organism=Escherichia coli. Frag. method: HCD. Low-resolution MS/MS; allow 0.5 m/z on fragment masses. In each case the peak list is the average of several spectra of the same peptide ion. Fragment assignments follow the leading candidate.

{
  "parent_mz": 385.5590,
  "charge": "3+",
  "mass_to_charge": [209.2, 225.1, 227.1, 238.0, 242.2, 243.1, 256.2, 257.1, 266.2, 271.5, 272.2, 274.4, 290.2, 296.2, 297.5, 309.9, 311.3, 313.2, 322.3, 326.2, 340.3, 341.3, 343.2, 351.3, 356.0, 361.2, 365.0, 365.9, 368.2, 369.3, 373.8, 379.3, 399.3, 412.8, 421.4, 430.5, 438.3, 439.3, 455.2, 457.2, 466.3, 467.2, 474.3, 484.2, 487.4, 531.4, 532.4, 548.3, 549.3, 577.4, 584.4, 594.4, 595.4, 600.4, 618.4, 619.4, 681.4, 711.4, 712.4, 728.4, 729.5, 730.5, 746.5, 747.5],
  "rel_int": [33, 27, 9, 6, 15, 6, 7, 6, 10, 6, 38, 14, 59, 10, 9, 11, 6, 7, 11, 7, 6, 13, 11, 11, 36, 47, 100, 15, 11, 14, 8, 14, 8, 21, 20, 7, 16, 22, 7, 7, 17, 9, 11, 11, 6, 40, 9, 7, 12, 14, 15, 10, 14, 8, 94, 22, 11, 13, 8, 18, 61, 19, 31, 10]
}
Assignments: y4 at 474.3 | y5 at 531.4 | y6 at 618.4 | y6++ at 309.9 | y7 at 746.5 | y7++ at 373.8 | y8++ at 430.5 | b2 at 225.1 | b3 at 296.2 | b7 at 681.4 | b7++ at 341.3 | y5++ or y2-H2O at 266.2 | y5 isotope at 532.4 | y6 isotope at 619.4 | y7 isotope at 747.5
Sequence: E(pyro)LALQSGL(+6)AHK
ID confidence: high, 99%
PTMs: cyclisation to pyroglutamate on E1 and a heavy SILAC label on L8; Molecular formula: C45[13C]6H85N15O15; Calculated mass: 1153.6551 Da; Explained intensity: 27%; Bond coverage: 6 of 10; Order not shown by the fragments: E1-L2, L8-K11